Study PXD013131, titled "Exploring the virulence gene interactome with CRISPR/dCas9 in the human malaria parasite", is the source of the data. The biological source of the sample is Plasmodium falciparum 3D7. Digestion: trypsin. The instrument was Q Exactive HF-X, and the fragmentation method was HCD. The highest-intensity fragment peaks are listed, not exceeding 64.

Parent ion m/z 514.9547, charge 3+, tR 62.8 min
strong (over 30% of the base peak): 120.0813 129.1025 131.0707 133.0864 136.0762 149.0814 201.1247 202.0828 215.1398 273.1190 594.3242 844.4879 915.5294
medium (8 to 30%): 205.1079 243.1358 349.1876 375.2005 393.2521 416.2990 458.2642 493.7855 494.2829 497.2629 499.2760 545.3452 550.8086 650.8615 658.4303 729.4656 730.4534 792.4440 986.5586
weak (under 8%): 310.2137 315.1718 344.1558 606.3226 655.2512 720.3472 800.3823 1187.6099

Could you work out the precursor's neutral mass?
Mass (neutral) 1541.842 Da, computed as (m/z − 1.00728) × 3.

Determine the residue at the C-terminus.
Arginine, R.

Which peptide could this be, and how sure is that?
ELISNAADALEKIR
Confidence: 0.99

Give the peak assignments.
215.14 is a2+; 243.14 is b2+; 273.12 is int. SNA; 344.16 is int. SNAA; 416.30 is y3+; 458.26 is y8++; 493.79 is y9++; 494.28 is y9++ isotope; 545.35 is y4+; 550.81 is y10++; 594.32 is y11++; 650.86 is y12++; 658.43 is y5+; 729.47 is y6+; 844.49 is y7+; 915.53 is y8+; 986.56 is y9+